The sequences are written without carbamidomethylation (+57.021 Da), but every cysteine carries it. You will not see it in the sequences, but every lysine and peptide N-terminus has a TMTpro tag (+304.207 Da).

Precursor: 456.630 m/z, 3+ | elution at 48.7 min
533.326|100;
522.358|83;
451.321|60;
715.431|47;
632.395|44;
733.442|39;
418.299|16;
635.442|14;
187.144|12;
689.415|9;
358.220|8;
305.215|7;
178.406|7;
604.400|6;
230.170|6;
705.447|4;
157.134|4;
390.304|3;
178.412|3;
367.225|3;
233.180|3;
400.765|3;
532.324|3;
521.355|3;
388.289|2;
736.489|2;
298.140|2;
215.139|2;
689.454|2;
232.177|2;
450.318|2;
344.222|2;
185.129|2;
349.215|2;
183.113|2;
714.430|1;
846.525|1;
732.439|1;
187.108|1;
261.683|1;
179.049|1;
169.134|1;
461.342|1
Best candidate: LDVTLAK (prob. 0.99)
Formula: C50[13C]14H112N10[15N]4O17
Monoisotopic mass: 1366.8681 Da
Backbone bonds with an ion: 6 of 6
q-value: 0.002
Matched peaks:
157.134,LA-CO internal
185.129,LA internal
187.144,TL-CO internal
215.139,TL internal
261.683,y2^2
305.215,intact tag
390.304,a1
418.299,b1
451.321,y1
522.358,y2
533.326,b2
604.400,a3
632.395,b3
635.442,y3
705.447,a4
715.431,b4-H2O
733.442,b4
736.489,y4
846.525,b5

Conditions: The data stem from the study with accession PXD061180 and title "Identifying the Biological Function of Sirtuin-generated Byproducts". This sample is of Homo sapiens origin. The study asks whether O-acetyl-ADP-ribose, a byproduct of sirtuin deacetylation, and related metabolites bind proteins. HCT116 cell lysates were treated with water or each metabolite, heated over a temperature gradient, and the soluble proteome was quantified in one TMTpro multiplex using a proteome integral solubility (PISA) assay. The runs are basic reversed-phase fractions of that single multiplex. Sample conditions: strain: HCT116; material: cell lysate; extract: soluble fraction after 48-58 °C heat gradient; multiplexed treatments: water control, O-acetyl-ADP-ribose, ADP-ribose, nicotinamide, NAD, AMP (1 mM each). Proteolytic enzyme: trypsin. How were the spectra acquired? On Orbitrap Fusion Lumos, using HCD.